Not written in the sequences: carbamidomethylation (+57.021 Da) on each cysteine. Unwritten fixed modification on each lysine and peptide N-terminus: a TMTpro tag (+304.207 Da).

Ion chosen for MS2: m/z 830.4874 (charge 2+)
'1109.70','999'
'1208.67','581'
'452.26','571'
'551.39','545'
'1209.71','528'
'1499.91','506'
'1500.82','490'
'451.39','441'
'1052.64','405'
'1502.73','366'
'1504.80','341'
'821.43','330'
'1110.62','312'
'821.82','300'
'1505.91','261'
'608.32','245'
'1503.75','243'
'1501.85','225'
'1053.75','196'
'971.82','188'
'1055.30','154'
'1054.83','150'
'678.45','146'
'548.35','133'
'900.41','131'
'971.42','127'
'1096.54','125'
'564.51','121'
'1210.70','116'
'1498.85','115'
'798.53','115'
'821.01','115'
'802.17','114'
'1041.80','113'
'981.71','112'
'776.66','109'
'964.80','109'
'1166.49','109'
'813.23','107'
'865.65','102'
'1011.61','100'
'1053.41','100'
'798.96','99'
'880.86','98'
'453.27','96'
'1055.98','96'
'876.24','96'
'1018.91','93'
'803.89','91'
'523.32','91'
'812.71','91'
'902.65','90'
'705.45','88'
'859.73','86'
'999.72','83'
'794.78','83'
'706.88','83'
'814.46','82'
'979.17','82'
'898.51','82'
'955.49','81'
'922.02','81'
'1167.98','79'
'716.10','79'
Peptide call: FVGPGGYNLK, 99%
Elemental formula: C66[13C]14H124N14[15N]4O19 | Calculated mass: 1658.9641 Da | Precursor mass error: -2.3 ppm | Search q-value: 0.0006 | From protein: Polyribonucleotide nucleotidyltransferase 1, mitochondrial (PNPT1, Q8TCS8) | Protein positions: 620-629 | Species: Homo sapiens | Observed mass: 1658.960 Da
Fragment ions: 1109.70 is y8, 1208.67 is y9, 452.26 is b1, 551.39 is b2, 451.39 is y1, 1052.64 is y7, 821.43 is prec-H2O++, 1110.62 is y8 13C, 608.32 is b3, 678.45 is y3, 1096.54 is b8, 564.51 is y2, 453.27 is b1 13C, 523.32 is a2, 705.45 is b4, 898.51 is y5, 955.49 is y6

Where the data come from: Biological source: Homo sapiens. OOPS (AGPC phase partition) interfaces and inputs solubilised in RapiGest, reduced, alkylated, trypsin digested, TMTpro labelled, high-pH reverse-phase fractionated; nano-LC C18 on Orbitrap Eclipse, DDA with TMT MS2/MS3. Recorded for this sample: material: cultured cells; mixed conditions: mesothelioma patient-derived cell lines 7T, 8T, 13T and healthy primary control cells. The sample was digested using trypsin. Fragmented using CID. Fragment tolerance: 0.5 m/z.